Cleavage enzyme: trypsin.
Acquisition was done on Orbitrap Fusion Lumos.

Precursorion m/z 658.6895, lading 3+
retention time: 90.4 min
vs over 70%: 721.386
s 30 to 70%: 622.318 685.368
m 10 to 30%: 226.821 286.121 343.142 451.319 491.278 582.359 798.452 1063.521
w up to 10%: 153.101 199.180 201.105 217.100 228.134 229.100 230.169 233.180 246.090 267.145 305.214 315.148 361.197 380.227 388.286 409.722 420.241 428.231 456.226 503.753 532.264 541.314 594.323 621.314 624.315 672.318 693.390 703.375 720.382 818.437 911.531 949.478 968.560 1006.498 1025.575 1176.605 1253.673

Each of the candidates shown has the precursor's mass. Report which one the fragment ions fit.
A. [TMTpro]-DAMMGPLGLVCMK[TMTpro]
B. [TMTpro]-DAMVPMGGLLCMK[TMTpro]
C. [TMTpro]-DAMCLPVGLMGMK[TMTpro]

[TMTpro]-DAMVPMGGLLCMK[TMTpro], labeled B.

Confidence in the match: secure
Peak identities:
mz,ion
201.11,int PM-CO
217.10,int LC
228.13,int GGL
229.10,int PM
246.09,int MGG
286.12,int PMG
305.21,whole tag
343.14,int PMGG
420.24,b1
451.32,y1
456.23,int PMGGL
491.28,b2
582.36,y2
594.32,a3
622.32,b3
685.37,y3
693.39,a4
703.38,b4-H2O
721.39,b4
798.45,y4
818.44,b5
911.53,y5
949.48,b6
968.56,y6
1006.50,b7
1025.58,y7
1063.52,b8
1176.61,b9
1253.67,y9